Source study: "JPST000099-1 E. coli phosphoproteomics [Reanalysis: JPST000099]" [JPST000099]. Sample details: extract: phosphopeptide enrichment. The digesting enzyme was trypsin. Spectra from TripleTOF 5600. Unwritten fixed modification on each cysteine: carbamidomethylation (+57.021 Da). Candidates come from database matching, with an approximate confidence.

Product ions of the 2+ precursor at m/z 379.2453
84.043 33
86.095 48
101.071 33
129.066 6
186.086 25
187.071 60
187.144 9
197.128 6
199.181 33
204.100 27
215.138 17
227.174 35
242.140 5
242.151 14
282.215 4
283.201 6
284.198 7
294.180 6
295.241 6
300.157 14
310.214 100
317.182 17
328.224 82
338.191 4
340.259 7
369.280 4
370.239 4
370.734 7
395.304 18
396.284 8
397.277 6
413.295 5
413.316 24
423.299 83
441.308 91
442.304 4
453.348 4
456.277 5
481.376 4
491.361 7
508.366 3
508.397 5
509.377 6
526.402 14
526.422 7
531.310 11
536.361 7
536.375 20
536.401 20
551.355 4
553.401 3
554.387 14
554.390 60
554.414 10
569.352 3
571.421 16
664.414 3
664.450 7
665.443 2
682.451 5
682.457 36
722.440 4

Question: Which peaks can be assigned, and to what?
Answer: {"imm. L/I": 86.10, "imm. Q": 101.07, "y_2-H2O+": 186.09, "y_2-NH3+": 187.07, "LT-CO internal": 187.14, "LT-H2O internal": 197.13, "a_2+": 199.18, "y_2+": 204.10, "LT internal": 215.14, "b_2+": 227.17, "LQ internal": 242.15, "y_3-NH3+": 300.16, "b_3-H2O+": 310.21, "y_3+": 317.18, "b_3+": 328.22, "prec-H2O++": 370.24, "prec-NH3++": 370.73, "b_4-H2O+": 423.30, "b_4+": 441.31, "y_5+": 531.31, "b_5-H2O+": 536.38, "b_5+": 554.39, "b_6-H2O+": 664.45, "b_6+": 682.45}

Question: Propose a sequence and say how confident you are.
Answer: ILTILQG
Posterior probability: 95%

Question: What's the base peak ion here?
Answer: The annotation at m/z 310.214 is b_3-H2O+, which stands for the first 3 residues (ILT), charge 1+ after loss of water.

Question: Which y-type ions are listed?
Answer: y2, y3 and y5.

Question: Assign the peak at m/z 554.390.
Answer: m/z 554.390: b_5+, the first 5 residues (ILTIL), charge 1+.